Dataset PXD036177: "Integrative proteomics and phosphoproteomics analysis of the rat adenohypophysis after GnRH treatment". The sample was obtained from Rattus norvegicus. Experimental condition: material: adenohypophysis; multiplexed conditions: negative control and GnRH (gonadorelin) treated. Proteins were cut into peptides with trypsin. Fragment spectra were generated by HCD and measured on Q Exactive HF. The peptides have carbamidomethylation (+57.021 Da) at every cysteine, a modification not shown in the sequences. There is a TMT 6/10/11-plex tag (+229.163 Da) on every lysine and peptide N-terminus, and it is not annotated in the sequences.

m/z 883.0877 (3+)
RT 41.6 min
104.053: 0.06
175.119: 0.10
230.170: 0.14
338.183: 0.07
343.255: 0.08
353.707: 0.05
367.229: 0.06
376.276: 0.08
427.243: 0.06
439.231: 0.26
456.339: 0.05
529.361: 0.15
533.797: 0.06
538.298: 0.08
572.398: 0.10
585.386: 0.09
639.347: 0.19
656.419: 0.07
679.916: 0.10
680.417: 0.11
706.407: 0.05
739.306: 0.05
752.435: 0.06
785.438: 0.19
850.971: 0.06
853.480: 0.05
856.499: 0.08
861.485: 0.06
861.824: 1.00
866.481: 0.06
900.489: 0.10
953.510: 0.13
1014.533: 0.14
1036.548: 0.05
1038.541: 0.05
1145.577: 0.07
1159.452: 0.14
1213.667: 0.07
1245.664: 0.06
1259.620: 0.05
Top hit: LIEAEDNMNCQM[+15.9949]SNITVTYR
Certainty: 0.98
Also possible: none found
Precursor mass error: +4.6 ppm
Bond coverage: 16 of 19
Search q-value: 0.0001
Order not fixed by the main ion series: E5-D6, C10-M12
Annotation: [(175.12, "y1"), (338.18, "y2"), (439.23, "y3"), (538.30, "y4"), (639.35, "y5"), (752.44, "y6"), (866.48, "y7"), (953.51, "y8"), (343.26, "b1"), (456.34, "b2"), (585.39, "b3"), (656.42, "b4"), (900.49, "b6"), (1014.53, "b7"), (1145.58, "b8"), (1259.62, "b9"), (1036.55, "y9-CH4SO"), (104.05, "imm M"), (230.17, "intact tag")]